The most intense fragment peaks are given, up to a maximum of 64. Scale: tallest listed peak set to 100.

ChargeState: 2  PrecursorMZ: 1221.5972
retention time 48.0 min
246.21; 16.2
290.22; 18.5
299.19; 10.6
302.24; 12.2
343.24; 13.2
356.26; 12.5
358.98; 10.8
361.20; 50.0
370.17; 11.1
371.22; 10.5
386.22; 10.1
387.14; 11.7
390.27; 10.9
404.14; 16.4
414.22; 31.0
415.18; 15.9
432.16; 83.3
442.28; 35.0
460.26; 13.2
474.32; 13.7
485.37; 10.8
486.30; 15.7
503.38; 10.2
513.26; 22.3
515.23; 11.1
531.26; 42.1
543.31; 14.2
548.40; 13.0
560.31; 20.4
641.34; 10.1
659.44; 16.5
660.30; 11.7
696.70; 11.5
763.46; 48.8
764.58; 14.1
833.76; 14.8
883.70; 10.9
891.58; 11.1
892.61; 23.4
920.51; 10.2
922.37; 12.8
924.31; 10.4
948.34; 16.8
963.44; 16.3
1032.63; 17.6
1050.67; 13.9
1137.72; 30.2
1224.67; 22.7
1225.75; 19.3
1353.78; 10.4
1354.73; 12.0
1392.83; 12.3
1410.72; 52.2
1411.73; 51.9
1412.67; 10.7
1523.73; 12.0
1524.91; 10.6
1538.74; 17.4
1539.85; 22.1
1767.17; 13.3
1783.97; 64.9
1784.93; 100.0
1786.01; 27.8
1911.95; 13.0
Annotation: 246.21 -> y2 +VK | 474.32 -> y4 +ID | 763.46 -> y7 +GTM | 963.44 -> y9 +TV | 1050.67 -> y10 +S | 1137.72 -> y11 +S | 1224.67 -> y12 +S | 1353.78 -> y13 +E | 1410.72 -> y14 +G | 1523.73 -> y15 +I | 1783.97 -> y17 +PY | 892.61 -> y17²⁺ | 1911.95 -> y18 +Q | 432.16 -> b5 | 531.26 -> b6 +V | 659.44 -> b7 +Q | 1032.63 -> b10 +PYI | 1392.83 -> b14 | 883.70 -> y17-H2O²⁺ | 414.22 -> b5-H2O | 513.26 -> b6-H2O | 641.34 -> b7-H2O | 404.14 -> a5 | 503.38 -> a6 | 891.58 -> a9 | 343.24 -> b4-H2O or y3-H2O | 361.20 -> y3 or b4 | 764.58 -> y7 M+1 | 1225.75 -> y12 M+1 | 1411.73 -> y14 M+1 | 1524.91 -> y15 M+1
Leading candidate: AASMAVQPYIGESSSTVGTMIDVK (almost certain, 98%)
Modifications: none
Taxon: Ruminiclostridium cellulolyticum
Measured neutral mass: 2441.180 Da
Residues the ladder does not order: A1-A5, P8-Y9, T16-V17, G18-M20, I21-D22, V23-K24

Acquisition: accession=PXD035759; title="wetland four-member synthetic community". Recorded for this sample: organism: Ruminiclostridium cellulolyticum + Desulfovibrio vulgaris + Methanospirillum hungatei + Methanosaeta concilii; strain: H10 + Hildenborough + JF-1 + GP6; material: cells (quad-culture cell pellet); medium: modified VM medium with 10 g/L cellulose. The proteins had been digested by trypsin. The instrument in this experiment was LTQ Orbitrap Elite; ions were fragmented by HCD. Expect fragment mass errors of up to 0.5 m/z.